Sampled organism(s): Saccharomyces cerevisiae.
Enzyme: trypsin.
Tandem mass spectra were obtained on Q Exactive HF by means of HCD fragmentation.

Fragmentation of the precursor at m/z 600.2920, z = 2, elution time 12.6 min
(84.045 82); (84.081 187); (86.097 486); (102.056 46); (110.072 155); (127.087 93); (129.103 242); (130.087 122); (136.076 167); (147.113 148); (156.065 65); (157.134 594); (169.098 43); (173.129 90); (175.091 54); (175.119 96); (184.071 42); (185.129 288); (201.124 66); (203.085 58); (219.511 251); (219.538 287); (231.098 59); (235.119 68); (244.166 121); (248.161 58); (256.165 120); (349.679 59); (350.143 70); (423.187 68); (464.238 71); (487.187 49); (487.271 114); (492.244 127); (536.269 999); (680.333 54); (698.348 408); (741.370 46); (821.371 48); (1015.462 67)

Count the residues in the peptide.
Its length is 11 residues.

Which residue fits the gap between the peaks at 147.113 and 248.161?
With a residue mass of 101.048, threonine (T) matches the gap of 101.048.

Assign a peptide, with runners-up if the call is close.
AIAMDPHDTTK
P(correct): 0.99

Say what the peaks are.
84.081 (imm(K-NH3)), 86.097 (imm(L/I)), 110.072 (imm(H)), 129.103 (y1-H2O), 130.087 (y1-NH3), 147.113 (y1), 157.134 (a2), 175.091 (int. AM-CO), 185.129 (b2), 203.085 (int. AM), 235.119 (int. PH), 248.161 (y2), 256.165 (b3), 349.679 (y6^2+), 464.238 (y4), 680.333 (y6-H2O), 698.348 (y6), 1015.462 (y9)

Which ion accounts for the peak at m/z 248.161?
You are looking at y2 at m/z 248.161, which corresponds to the last 2 residues (TK), charge 1+.

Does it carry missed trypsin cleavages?
Missed cleavages: none.

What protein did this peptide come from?
NADH-cytochrome b5 reductase 1 (CBR1, P38626), residues 167 to 177.